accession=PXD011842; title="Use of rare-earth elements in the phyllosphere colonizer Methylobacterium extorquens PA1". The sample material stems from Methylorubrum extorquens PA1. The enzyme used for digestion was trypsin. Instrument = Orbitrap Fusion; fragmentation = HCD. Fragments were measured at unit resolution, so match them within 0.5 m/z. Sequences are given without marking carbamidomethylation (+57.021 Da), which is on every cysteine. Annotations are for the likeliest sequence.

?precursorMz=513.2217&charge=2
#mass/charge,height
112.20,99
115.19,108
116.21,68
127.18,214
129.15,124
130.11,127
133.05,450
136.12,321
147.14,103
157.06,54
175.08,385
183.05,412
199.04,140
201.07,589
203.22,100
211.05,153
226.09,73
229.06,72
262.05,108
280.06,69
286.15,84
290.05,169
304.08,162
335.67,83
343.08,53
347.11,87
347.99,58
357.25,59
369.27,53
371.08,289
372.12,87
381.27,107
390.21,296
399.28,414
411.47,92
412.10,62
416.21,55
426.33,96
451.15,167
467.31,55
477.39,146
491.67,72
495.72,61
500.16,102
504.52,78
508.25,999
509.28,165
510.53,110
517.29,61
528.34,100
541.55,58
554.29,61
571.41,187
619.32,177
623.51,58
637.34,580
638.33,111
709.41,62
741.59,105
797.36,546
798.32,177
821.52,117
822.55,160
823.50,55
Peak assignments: 175.08 = y1 +R, 304.08 = y2 +E, 451.15 = y3 +F, 508.25 = y4 +G, 637.34 = y5 +E, 797.36 = y6 +C, 399.28 = y6++, 229.06 = b2 +EV, 157.06 = y1-H2O, 286.15 = y2-H2O, 619.32 = y5-H2O, 211.05 = b2-H2O, 371.08 = b3-H2O, 500.16 = b4-H2O, 201.07 = a2, 372.12 = b3-H2O isotope, 509.28 = y4 isotope, 638.33 = y5 isotope, 798.32 = y6 isotope
Suggested sequence: EVCEGFER (very high, 99%)
Modifications: only the fixed ones | Calculated monoisotopic mass: 1024.4284 Da | Share of listed intensity explained: 50% | Backbone bonds with an ion: 6 of 7 | Observed mass: 1024.429 Da | Order not shown by the fragments: E1-V2